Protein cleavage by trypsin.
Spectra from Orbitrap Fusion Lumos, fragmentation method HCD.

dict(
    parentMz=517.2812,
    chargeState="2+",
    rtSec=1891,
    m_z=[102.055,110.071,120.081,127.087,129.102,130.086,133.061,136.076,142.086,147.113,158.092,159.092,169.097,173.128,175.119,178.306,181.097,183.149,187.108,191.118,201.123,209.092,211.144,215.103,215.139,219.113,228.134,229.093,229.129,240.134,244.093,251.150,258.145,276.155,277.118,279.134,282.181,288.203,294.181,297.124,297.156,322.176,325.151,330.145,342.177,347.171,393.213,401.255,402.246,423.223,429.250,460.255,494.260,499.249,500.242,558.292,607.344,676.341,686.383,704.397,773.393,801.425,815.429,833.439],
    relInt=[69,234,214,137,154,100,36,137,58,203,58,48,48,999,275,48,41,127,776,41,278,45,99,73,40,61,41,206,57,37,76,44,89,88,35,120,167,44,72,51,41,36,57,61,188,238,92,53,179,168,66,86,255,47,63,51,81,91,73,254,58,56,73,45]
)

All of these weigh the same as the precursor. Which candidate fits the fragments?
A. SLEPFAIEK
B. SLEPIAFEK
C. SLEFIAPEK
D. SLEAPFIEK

Answer: B
Matched b and y ion counts: 6 for A, 8 for B, 5 for C and 5 for D.

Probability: 0.99
Marked peaks:
* 147.113 = y1 +K
* 276.155 = y2 +E
* 423.223 = y3 +F
* 494.260 = y4 +A
* 607.344 = y5 +I
* 704.397 = y6 +P
* 833.439 = y7 +E
* 201.123 = b2 +SL
* 129.102 = y1-H2O
* 130.086 = y1-NH3
* 258.145 = y2-H2O
* 686.383 = y6-H2O
* 815.429 = y7-H2O
* 173.128 = a2
* 282.181 = int. PIA
* 429.250 = int. PIAF
* 558.292 = int. PIAFE
* 102.055 = E immonium
* 120.081 = F immonium